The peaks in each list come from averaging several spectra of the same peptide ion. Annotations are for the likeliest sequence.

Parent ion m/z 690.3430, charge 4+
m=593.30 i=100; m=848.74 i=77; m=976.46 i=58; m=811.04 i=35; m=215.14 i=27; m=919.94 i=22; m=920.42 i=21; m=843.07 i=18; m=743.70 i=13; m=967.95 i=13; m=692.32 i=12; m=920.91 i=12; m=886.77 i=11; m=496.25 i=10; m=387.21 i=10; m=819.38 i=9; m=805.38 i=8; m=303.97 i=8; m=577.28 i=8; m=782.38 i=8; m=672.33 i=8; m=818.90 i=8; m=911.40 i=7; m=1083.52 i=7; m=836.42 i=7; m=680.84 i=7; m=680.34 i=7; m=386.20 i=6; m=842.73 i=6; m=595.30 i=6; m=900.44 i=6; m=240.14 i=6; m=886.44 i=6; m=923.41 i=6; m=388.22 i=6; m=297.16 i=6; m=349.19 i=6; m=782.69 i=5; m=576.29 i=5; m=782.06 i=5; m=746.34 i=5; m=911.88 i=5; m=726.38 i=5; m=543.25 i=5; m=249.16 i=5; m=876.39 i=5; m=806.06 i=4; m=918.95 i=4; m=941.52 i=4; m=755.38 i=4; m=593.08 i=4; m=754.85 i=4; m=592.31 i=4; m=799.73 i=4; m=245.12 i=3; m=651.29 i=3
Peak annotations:
- 593.30: y5
- 848.74: y22^3
- 811.04: y21^3
- 215.14: b2
- 743.70: y19^3
- 886.77: y23^3 iso1
- 496.25: y4
- 805.38: b14^2
- 782.38: y20^3 iso1
- 1083.52: b19^2
- 900.44: y15^2
- 886.44: y23^3
- 923.41: y8
- 297.16: y5^2
- 349.19: y3
- 576.29: y5-NH3
- 782.06: y20^3
- 245.12: y2-NH3
Likeliest peptide: TLLSDASRDNNHRELLTNDPFSSR (fairly confident, 90%)
Theoretical neutral mass: 2757.3430 Da
Protein's organism: Escherichia coli
Order not shown by the fragments: A6-D9, N10-E14, T17-D19, S22-R24

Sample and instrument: The biological source of the sample is Escherichia coli. Note that fragmentation was by HCD.